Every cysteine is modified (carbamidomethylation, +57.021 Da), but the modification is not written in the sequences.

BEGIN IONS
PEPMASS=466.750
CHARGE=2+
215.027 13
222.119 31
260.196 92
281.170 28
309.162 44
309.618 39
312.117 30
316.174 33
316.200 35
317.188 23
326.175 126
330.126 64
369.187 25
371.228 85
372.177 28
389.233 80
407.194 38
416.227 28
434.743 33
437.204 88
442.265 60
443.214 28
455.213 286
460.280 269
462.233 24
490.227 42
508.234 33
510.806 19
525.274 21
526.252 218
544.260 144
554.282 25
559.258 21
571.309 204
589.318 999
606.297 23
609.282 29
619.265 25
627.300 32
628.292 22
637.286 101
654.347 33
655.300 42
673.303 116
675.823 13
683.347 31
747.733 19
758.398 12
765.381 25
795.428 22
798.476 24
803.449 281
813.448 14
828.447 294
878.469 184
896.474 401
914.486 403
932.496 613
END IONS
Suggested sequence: EK(+86.04)EAELK
Est. probability: 90%
Close rivals: none in contention
PTMs: hydroxyisobutyrylation on K2; Molecular formula: C40H69N9O16; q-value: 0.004; Precursor neutral mass: 931.485 Da
Labelled peaks: 260.196 (y2), 312.117 (internal EAE-H2O), 330.126 (internal EAE), 371.228 (y3-H2O), 442.265 (y4-H2O), 443.214 (internal EAEL), 455.213 (b3-H2O), 460.280 (y4), 526.252 (b4-H2O), 544.260 (b4), 571.309 (y5-H2O), 589.318 (y5), 673.303 (b5), 803.449 (y6), 932.496 (p)

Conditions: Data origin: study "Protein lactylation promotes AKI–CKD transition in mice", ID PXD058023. Sample source (organism): Mus musculus. Kidney tissue ground in liquid nitrogen and lysed in 8 M urea with deacetylase inhibitors (NAM, TSA). Proteins reduced with DTT, alkylated with iodoacetamide and digested with trypsin. Lactyl-lysine peptides enriched, analysed by LC-MS/MS on a timsTOF Pro. Recorded for this sample: material: kidney. Proteolysis: trypsin. The mass spectrometer used for acquisition was timsTOF Pro. Where isotope peaks gave a fragment's charge, it was converted to its singly charged m/z.